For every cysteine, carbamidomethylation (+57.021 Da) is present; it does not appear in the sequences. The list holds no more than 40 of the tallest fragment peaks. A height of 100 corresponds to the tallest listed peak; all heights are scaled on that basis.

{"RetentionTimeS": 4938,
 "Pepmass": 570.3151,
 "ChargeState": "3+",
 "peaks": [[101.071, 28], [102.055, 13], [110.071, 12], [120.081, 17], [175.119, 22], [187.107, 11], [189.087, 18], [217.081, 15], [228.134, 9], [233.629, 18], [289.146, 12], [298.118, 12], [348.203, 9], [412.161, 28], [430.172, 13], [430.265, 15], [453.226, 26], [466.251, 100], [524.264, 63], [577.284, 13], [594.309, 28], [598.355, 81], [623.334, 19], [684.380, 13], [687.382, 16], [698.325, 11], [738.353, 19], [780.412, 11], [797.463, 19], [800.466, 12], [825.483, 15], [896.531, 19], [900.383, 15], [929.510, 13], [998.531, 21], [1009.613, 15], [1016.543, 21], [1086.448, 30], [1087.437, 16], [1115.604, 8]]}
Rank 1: SENAAGAVIVISSHVVR
Probability correct: 90%
Close rivals: -
Molecular formula: C73H125N23O24; Calculated mass: 1707.9268 Da; Cleavages seen: 6 of 16; Measured neutral mass: 1707.923 Da; Residues the ladder does not order: S1-E2, N3-V8, S12-V16
Peak identities: 175.119 [y1 +R]; 684.380 [y6]; 797.463 [y7 +I]; 896.531 [y8 +V]; 1009.613 [y9 +I]; 217.081 [b2 +SE]; 189.087 [a2]; 102.055 [immonium E]; 110.071 [immonium H]
Probably mixed in: AGFAHDVSDADVAFMR (3+, m/z 570.26): 453.226 [y3]; 524.264 [y4]; 623.334 [y5]; 698.325 [b7]; 900.383 [b9]; 1086.448 [b11]

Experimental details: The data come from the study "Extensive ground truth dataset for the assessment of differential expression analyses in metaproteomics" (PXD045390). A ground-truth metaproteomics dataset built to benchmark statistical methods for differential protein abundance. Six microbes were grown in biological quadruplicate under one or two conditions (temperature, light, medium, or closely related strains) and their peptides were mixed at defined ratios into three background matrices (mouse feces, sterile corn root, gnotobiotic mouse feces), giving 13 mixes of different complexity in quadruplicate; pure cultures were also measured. Enzyme used for proteolysis: trypsin. Note that the data were acquired on Orbitrap Exploris 480 with HCD fragmentation.